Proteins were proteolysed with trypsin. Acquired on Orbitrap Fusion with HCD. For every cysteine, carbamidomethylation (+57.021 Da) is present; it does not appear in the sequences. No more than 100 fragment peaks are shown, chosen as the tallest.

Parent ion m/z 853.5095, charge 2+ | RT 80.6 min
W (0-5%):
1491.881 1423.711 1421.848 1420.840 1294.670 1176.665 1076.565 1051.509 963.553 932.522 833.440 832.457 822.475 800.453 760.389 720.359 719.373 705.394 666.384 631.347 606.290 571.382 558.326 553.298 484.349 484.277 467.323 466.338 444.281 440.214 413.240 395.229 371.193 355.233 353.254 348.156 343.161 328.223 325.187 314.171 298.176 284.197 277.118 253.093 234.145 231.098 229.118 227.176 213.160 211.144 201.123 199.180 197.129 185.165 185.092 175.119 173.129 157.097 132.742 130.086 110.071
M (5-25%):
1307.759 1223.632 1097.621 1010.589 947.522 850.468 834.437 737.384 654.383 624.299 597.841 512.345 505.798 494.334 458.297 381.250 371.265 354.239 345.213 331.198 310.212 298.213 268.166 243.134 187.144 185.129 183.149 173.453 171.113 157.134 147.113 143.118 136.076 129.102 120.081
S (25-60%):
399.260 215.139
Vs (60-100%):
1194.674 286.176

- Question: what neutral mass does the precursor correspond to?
  The value is 1705.004 Da, the product of (m/z − 1.00728) and 2.

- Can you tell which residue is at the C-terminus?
  That is lysine (K).

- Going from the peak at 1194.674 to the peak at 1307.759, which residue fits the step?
  The step is 113.085; leucine or isoleucine (L/I) has residue mass 113.084 and matches it.

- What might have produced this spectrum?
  {"TIAILPSPLNDILPTK": "99%"}

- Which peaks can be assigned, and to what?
  1194.674 y11
286.176 b3
399.260 b4
215.139 b2
187.144 a2
371.265 a4
1307.759 y12
381.250 b4-18
345.213 y3
1010.589 y9
185.129 int IA
597.841 y11^2+
494.334 b5-18
129.102 y1-18
147.113 y1
157.134 int IA-28
298.213 int IAI
183.149 int LP-28
505.798 y9^2+
624.299 int PSPLND
458.297 y4
654.383 y12^2+
268.166 b3-18
512.345 b5
1097.621 y10
211.144 int LP
440.214 int PLND
484.349 a5
185.092 int PS
571.382 y5
666.384 int PLNDIL
1176.665 y11-18
343.161 int LND
553.298 int PLNDI
1491.881 y14
197.129 b2-18
229.118 int DI
227.176 int IL
800.453 y7
395.229 int LPSP
201.123 int DI-28
199.180 int IL-28
130.086 y1-17
325.187 int PLN
157.097 int PS-28
1421.848 y13 iso1
1420.840 y13
298.176 int LPS
Likely also present: AVIEAFEIEFNIPSK [z=2] - b2 171.113, y2 234.145, b3 284.197, y3 331.198, b4 413.240, y4 444.281, b5 484.277, y5 558.326, b6 631.347, y6 705.394, b7 760.389, y7 834.437, y8 947.522, y9 1076.565, y10 1223.632, y11 1294.670, y12 1423.711